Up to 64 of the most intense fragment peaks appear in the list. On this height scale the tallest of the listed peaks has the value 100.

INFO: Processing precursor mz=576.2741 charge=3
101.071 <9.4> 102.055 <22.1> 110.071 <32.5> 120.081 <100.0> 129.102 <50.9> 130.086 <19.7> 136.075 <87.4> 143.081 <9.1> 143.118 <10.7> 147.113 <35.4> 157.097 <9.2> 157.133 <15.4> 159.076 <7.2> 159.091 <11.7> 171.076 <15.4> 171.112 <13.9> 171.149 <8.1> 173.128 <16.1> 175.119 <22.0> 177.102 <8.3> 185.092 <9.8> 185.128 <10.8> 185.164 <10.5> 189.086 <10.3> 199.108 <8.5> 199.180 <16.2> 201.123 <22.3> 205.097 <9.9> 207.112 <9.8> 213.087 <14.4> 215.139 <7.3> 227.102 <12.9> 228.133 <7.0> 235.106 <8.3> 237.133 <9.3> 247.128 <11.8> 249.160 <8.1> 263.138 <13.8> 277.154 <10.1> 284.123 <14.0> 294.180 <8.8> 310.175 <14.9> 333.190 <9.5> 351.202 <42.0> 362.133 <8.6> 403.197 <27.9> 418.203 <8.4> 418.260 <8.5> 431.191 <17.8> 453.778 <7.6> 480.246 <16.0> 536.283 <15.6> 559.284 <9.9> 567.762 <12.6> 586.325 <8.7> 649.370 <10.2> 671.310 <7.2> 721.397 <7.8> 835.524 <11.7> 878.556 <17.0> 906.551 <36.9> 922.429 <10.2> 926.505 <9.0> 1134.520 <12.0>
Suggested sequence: LGFSTSPDSTYTHWK
Confidence: 0.90
Runners-up: none close
Modifications: none; Chemical formula: C79H111N19O25; Calculated mass: 1725.7999 Da; Explained intensity: 39%; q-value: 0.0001; Observed mass: 1725.800 Da
Fragment annotation: immonium H (110.07) | immonium F (120.08) | y1-H2O (129.10) | y1-NH3 (130.09) | immonium Y (136.08) | a2 (143.12) | y1 (147.11) | immonium W (159.09) | b2 (171.11) | y2 (333.19) | y6++ (418.20) | y9++ (567.76) | y7 (922.43) | y9 (1134.52)

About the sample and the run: The biological material was derived from Drosophila melanogaster. Proteins were digested with trypsin. Instrument used: Q Exactive. Fragmentation used: HCD.